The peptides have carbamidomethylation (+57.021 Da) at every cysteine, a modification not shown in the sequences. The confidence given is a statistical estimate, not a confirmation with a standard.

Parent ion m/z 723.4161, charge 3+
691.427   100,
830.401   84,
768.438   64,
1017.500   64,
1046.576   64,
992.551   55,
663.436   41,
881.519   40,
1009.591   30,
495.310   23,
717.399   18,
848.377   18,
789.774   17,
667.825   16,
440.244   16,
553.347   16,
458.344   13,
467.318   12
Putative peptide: AGRPIPVPNSGIQISQLGHVK
Chance of being right: 90%
Molecular formula: C96H162N30O27; Monoisotopic mass: 2167.2226 Da; Cleavages seen: 7 of 20; Residues the ladder does not order: A1-I5, P6-V7, P8-G11, S15-Q16, L17-K21
Explained peaks: 553.35 y5 | 768.44 y7 | 881.52 y8 | 1009.59 y9 | 495.31 b5 | 691.43 b7 | 1046.58 b11 | 992.55 y9-NH3 | 663.44 a7

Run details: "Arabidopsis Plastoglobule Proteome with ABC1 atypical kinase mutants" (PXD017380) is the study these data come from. Organism of origin: Arabidopsis thaliana. Sample conditions: strain: Col-0; time: 2.5 weeks growth; medium: soil, 16 hour photoperiod. Protein cleavage by trypsin. The instrument was Q Exactive.